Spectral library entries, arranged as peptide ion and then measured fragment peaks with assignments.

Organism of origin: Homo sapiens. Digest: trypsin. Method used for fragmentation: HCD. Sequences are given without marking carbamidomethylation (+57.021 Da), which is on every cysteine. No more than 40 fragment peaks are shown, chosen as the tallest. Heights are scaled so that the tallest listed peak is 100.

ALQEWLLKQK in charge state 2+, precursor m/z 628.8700
{101.071, 39} [immonium Q]
{102.056, 10} [immonium E]
{110.072, 50}
{120.081, 63}
{129.103, 100} [y1-H2O]
{130.087, 10} [y1-NH3]
{136.076, 45}
{143.118, 10}
{147.113, 20} [y1]
{157.134, 61} [a2]
{173.129, 7}
{175.119, 26}
{185.129, 27} [b2]
{185.165, 11}
{201.124, 13}
{240.135, 13}
{242.150, 6}
{258.145, 13} [y2-NH3]
{266.125, 7}
{275.171, 6} [y2]
{303.178, 13}
{313.187, 11} [b3]
{403.267, 16} [y3]
{487.721, 6}
{516.352, 12} [y4]
{527.807, 14} [y8-H2O 2+]
{528.299, 20} [y8-NH3 2+]
{533.269, 14}
{536.812, 12} [y8 2+]
{581.231, 24}
{593.353, 12} [y9 2+]
{646.353, 6}
{694.313, 6}
{779.395, 10}
{815.514, 20} [y6]
{835.918, 6}
{908.439, 11}
{944.557, 30} [y7]
{1055.584, 10} [y8-NH3]
{1072.611, 18} [y8]
Est. probability: 99%

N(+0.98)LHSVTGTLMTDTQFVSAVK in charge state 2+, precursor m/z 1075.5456
{110.071, 100} [immonium H]
{120.081, 40} [immonium F]
{126.055, 20}
{129.102, 32} [y1-H2O]
{130.065, 39}
{136.076, 41}
{138.055, 38}
{147.113, 29} [y1]
{156.077, 22}
{175.119, 27}
{199.180, 25}
{204.086, 42}
{225.098, 27} [internal HS]
{246.181, 21} [y2]
{317.218, 20} [y3]
{338.183, 22} [a3]
{365.193, 21}
{366.176, 52} [b3]
{404.251, 39} [y4]
{416.250, 23}
{435.198, 25} [b4-H2O]
{453.210, 38} [b4]
{534.266, 50} [b5-H2O]
{552.277, 27} [b5]
{650.382, 20} [y6]
{653.342, 34}
{961.479, 25} [y18 2+]
{1031.024, 20}
{1031.505, 21}
{1112.569, 29}
{1113.052, 39}
{1205.594, 23}
{1206.597, 39}
{1226.598, 27} [y11]
{1287.620, 24}
{1340.674, 22}
{1497.740, 32} [y14]
{1598.804, 32} [y15]
{1599.816, 36} [y15 iso1]
{1600.777, 23}
Est. probability: 99%